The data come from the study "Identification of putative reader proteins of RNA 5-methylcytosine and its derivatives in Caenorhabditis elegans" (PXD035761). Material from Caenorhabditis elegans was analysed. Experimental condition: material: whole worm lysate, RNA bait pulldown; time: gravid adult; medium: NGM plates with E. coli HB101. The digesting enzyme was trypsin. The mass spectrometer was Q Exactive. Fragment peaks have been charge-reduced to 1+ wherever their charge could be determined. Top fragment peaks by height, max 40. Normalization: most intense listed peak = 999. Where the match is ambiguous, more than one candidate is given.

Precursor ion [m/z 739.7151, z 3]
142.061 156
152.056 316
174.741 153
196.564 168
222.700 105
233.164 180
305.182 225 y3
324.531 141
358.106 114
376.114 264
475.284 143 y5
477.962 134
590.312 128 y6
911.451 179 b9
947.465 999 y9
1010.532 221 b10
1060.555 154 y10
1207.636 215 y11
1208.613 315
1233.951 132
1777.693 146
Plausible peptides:
- VAEENAPSIVFIDEIDAVGTK 90%
PTMs: none; Monoisotopic mass: 2216.1212 Da; Precursor mass error: +1.0 ppm; Share of listed intensity explained: 49%; Bonds covered: 7 of 20; Source protein: Probable 26S proteasome regulatory subunit 4 (rpt-2, O16368); Residues: 276-296; Measured neutral mass: 2216.123 Da